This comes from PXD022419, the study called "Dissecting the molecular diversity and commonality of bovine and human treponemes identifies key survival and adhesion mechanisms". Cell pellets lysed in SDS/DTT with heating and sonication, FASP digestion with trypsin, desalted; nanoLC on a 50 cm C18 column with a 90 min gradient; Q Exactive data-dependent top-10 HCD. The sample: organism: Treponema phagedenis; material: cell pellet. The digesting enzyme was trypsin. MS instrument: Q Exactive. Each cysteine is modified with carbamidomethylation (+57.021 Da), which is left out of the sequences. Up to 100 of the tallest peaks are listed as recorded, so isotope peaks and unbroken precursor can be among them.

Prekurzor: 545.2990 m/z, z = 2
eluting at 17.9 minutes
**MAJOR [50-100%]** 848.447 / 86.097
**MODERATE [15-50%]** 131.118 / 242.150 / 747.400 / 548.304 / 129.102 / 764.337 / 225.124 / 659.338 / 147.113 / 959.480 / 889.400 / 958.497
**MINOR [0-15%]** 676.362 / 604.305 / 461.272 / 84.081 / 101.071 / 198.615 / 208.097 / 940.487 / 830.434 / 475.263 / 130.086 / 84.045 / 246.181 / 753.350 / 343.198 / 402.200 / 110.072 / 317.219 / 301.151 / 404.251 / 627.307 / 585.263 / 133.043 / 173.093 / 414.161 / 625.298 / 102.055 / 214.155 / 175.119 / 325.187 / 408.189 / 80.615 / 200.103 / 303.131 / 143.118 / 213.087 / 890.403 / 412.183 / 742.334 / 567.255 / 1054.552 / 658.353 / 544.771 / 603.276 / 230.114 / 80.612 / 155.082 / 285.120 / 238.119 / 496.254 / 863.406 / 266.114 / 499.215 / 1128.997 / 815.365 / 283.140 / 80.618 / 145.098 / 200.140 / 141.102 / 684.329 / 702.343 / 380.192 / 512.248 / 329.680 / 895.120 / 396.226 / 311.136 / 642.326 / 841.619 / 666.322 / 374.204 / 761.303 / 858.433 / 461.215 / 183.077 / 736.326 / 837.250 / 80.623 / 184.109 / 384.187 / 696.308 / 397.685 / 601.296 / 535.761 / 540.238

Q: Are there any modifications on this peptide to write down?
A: None to report.

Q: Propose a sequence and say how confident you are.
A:
* LQTAQSGSAVK: 0.99

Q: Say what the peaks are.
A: 848.447 y9; 86.097 imm L/I; 242.150 b2; 747.400 y8; 548.304 y6; 129.102 y1-H2O; 225.124 b2-NH3; 659.338 y7-NH3; 147.113 y1; 959.480 y10-NH3; 958.497 y10-H2O; 676.362 y7; 461.272 y5; 84.081 imm K-NH3; 101.071 imm Q; 830.434 y9-H2O; 130.086 y1-NH3; 84.045 imm Q-NH3; 246.181 y2; 343.198 b3; 317.219 y3; 301.151 internal QTA; 404.251 y4; 173.093 internal TA; 214.155 a2; 325.187 b3-H2O; 200.103 internal AQ; 303.131 internal SGSA; 658.353 y7-H2O; 230.114 internal QT; 155.082 internal TA-H2O; 283.140 internal QTA-H2O; 145.098 internal TA-CO; 329.680 y7-H2O++; 396.226 b4-H2O; 374.204 y8++

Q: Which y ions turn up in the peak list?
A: y1, y2, y3, y4, y5, y6, y7, y8 and y9.

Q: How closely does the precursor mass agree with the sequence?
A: Referenced to the computed m/z of 545.2986, the error is +0.8 ppm.

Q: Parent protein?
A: Methyl-accepting chemotaxis protein signaling domain protein (TPHV1_220005, A0A0B7GYZ0, Treponema phagedenis), residues 274 to 284; it is shared, with other genes numbering 1.

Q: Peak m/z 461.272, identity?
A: Peak m/z 461.272 -> y5: the last 5 residues (GSAVK), charge 1+.